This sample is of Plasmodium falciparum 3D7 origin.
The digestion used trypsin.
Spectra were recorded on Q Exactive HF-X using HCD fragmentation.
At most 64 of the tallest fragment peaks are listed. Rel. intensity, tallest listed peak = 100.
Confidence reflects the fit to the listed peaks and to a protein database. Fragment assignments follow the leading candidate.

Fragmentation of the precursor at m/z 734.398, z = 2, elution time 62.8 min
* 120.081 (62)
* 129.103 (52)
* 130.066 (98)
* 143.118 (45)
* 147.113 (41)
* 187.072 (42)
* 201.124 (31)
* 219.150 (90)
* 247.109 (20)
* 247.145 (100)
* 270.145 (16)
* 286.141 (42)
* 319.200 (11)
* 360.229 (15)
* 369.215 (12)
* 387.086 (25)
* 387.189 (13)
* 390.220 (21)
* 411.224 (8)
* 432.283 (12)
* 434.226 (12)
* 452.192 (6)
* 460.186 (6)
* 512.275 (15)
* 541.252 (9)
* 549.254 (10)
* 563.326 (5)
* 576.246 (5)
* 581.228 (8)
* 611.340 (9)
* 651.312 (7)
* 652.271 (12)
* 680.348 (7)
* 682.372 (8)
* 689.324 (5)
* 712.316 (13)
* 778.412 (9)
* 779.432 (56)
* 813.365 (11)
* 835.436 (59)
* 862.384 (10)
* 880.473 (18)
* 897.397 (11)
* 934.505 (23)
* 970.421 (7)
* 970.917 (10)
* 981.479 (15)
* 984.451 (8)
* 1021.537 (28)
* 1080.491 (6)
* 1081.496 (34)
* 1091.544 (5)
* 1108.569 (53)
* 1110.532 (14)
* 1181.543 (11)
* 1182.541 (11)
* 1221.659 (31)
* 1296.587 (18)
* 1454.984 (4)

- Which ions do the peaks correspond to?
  {"147.113": "y1 +K", "432.283": "y4 +TAI", "563.326": "y5 +M", "778.412": "y7 +SQ", "835.436": "y8 +G", "934.505": "y9 +V", "1021.537": "y10 +S", "1108.569": "y11 +S", "1221.659": "y12 +L", "247.145": "b2 +VF", "360.229": "b3 +L", "129.103": "y1-H2O", "1091.544": "y11-NH3", "219.150": "a2", "201.124": "internal LS", "120.081": "Imm-F"}

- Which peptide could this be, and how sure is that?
  VFLSSVGSQMTAIK, 99%

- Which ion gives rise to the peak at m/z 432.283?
  Ion: y4. m/z: 432.283. Corresponds to the last 4 residues (TAIK), charge 1+.

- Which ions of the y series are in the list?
  y1, y4, y5, y7, y8, y9, y10, y11 and y12.